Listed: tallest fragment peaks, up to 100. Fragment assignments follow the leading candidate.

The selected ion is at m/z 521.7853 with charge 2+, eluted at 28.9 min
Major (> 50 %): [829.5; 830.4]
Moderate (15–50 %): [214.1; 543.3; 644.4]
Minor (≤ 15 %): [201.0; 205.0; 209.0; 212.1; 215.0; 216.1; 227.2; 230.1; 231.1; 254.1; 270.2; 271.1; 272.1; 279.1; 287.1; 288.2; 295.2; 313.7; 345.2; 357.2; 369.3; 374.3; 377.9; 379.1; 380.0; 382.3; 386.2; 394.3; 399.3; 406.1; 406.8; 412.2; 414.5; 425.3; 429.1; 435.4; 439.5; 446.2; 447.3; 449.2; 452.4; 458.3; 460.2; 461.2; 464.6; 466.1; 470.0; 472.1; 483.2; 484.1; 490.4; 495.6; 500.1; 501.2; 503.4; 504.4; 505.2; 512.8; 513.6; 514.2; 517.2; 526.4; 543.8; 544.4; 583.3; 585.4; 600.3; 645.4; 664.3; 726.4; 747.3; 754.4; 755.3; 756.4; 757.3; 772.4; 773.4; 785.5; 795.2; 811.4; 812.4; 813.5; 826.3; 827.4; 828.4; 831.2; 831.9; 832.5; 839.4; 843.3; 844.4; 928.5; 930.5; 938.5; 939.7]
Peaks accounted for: y2 at 288.2; y3 at 345.2; y4 at 446.2; y5 at 543.3; y6 at 644.4; y7 at 772.4; y8 at 829.5; b2 at 214.1; b4 at 399.3; y2-H2O at 270.2; y5-NH3 at 526.4; y8-H2O at 811.4; y8-NH3 at 812.4; b5-NH3 at 483.2; b5-NH3+i at 484.1; y6+i at 645.4; y7+i at 773.4; y8-NH3+i at 813.5; y8+i at 830.4
Best candidate: NVGQTPTGIR
Estimated confidence: 99%
Modifications: none | Molecular formula: C43H75N15O15 | Monoisotopic mass: 1041.5567 Da | Precursor error: -0.6 ppm | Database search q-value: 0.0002 | Peptide ends: one end was not made by the enzyme

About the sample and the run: Source organism: Arabidopsis thaliana. Experimental condition: genotype: DCS6 overexpression (YFP tag); treatment: immunoprecipitation bait DCS6 (YFP tag). For digestion, trypsin was used. Precursors were fragmented using HCD; instrument: Orbitrap Fusion. Fragment masses are of low resolution, good to about 0.5 m/z.